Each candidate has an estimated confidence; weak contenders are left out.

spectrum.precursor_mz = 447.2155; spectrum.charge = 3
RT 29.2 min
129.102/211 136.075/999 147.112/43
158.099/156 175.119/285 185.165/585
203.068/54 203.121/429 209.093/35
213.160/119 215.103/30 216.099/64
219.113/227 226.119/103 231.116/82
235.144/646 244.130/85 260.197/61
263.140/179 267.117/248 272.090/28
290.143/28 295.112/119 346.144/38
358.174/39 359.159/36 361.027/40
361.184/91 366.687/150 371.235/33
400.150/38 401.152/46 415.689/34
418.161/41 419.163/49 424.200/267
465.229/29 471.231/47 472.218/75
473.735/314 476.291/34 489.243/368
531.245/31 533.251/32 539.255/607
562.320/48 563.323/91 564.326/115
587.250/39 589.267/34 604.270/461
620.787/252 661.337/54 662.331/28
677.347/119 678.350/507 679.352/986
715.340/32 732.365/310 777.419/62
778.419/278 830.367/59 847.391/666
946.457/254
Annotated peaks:
175.119  y_1 +R
290.143  y_2 +D
361.184  y_3 +A
489.243  y_4 +Q
604.270  y_5 +D
732.365  y_6 +K
366.687  y_6++
847.391  y_7 +D
424.200  y_7++
946.457  y_8 +V
473.735  y_8++
539.255  y_9++ +M
620.787  y_10++ +Y
263.140  b_2 +VY
471.231  y_4-H2O
472.218  y_4-NH3
715.340  y_6-NH3
358.174  y_6-NH3++
830.367  y_7-NH3
415.689  y_7-NH3++
235.144  a_2
203.121  int MV-CO
215.103  int VD
231.116  int MV
244.130  int DK
267.117  int YM-CO
295.112  int YM
346.144  int MVD
359.159  int DKD
136.075  Y immonium
Shortlist:
  VYMVDKDQADR (prob. 99%)
Calculated mass: 1338.6238 Da
Mass error: +0.6 ppm
Explained intensity: 62%
Residues whose order the peaks leave open: none

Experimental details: The origin of the sample is Homo sapiens. Protease: trypsin. Instrument: Orbitrap Eclipse; fragmentation: HCD.